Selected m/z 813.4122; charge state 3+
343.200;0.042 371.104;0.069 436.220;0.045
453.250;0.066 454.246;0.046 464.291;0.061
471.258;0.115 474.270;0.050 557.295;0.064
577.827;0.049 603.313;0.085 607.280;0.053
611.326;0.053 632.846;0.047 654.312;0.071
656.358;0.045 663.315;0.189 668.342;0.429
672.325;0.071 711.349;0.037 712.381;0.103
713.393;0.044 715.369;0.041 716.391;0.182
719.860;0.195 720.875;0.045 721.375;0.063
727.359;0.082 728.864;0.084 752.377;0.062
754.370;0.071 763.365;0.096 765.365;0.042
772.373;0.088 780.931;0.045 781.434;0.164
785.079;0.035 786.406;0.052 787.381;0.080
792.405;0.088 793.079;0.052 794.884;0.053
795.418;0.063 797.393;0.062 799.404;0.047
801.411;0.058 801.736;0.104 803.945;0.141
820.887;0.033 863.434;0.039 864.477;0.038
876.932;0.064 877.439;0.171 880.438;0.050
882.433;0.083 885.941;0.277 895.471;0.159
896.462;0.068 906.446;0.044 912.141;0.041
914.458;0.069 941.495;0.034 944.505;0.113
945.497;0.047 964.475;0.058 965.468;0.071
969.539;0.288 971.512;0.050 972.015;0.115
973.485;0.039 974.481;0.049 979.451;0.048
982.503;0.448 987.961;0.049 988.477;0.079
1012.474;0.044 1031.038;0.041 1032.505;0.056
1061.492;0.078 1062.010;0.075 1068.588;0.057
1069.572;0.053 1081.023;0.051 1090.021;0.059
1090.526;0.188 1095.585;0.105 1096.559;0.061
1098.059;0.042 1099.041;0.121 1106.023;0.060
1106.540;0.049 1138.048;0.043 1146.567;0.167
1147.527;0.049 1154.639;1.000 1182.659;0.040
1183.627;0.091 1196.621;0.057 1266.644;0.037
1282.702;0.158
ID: LQPHEFQGGTFTISNLGM(+15.99)FGIK [confident]
Elemental formula: C111H168N28O32S; Monoisotopic mass: 2437.2100 Da; Share of listed intensity explained: 42%; Bond coverage: 14 of 21; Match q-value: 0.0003; Taxon: Homo sapiens
Peak assignments: 464.29 y(4); 611.33 y(5); 663.32 b(12)-H2O++; 668.34 y(6); 672.33 b(12)++; 719.86 b(13)-H2O++; 728.86 b(13)++; 752.38 b(6); 763.37 b(14)-H2O++; 772.37 b(14)++; 781.43 y(7); 820.89 b(15)-NH3++; 876.93 b(16)-H2O++; 877.44 b(16)-NH3++; 880.44 b(7); 885.94 b(16)++; 895.47 y(8); 914.46 b(17)++; 964.48 y(9)-H2O; 965.47 y(9)-NH3; 973.49 y(18)-NH3++; 979.45 b(18)-NH3++; 982.50 y(9); 987.96 b(18)++; 1061.49 b(19)++; 1081.02 b(20)-H2O++; 1090.02 b(20)++; 1090.53 y(20)-NH3++; 1095.59 y(10); 1099.04 y(20)++; 1138.05 b(21)-NH3++; 1146.57 b(21)++; 1196.62 y(11)

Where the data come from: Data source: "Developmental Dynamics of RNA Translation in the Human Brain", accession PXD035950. Sample source (organism): Homo sapiens. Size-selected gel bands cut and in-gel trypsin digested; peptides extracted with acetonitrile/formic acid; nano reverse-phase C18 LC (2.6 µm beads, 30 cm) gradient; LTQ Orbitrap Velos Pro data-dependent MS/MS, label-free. The sample: material: cerebral cortex; time: adult. Protease for the digest: trypsin. The instrument was LTQ Orbitrap Velos, and the fragmentation method was CID.